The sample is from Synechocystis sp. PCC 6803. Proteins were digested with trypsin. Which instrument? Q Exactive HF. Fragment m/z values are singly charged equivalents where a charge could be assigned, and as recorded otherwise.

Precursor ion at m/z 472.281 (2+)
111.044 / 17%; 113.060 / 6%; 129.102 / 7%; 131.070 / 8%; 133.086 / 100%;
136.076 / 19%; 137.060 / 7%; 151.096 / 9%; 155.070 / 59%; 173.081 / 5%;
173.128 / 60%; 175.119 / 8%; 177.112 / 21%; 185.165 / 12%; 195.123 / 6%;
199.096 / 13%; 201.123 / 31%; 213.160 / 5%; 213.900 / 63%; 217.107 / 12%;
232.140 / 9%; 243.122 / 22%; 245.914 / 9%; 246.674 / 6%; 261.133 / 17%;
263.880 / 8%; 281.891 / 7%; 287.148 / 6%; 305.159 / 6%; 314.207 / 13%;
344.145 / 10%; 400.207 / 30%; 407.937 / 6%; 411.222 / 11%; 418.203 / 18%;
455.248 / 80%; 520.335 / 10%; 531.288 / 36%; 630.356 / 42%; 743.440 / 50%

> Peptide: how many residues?
Peptide length = 9 residues.

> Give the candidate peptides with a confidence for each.
SIIVIGEGR
Assignment confidence: 99%
Close rivals: none close

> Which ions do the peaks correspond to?
173.128 = a2, 743.440 = y7, 630.356 = y6, 531.288 = y5, 201.123 = b2, 418.203 = y4, 314.207 = b3, 232.140 = y2, 175.119 = y1